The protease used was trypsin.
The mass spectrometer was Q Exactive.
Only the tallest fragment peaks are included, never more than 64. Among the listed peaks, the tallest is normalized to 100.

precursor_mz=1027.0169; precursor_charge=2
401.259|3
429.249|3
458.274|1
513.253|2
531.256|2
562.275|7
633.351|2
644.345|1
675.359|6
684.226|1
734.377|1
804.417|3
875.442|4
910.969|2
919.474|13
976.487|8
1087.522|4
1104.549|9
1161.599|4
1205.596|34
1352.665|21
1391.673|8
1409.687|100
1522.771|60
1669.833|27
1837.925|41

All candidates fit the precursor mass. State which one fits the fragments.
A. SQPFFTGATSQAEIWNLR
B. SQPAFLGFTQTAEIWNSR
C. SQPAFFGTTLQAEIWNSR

Answer: B (SQPAFLGFTQTAEIWNSR). Matched fragment ions of the b and y series: 2 for A, 14 for B and 8 for C.

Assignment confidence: almost certain
Interpreted peaks: y4 (562.275), y5 (675.359), y7 (875.442), y8 (976.487), y9 (1104.549), y10 (1205.596), y11 (1352.665), y12 (1409.687), y13 (1522.771), y14 (1669.833), y16 (1837.925), y16++ (919.474), b5 (531.256), b6 (644.345), y9-NH3 (1087.522), y12-H2O (1391.673), b5-H2O (513.253), internal PAFL (429.249)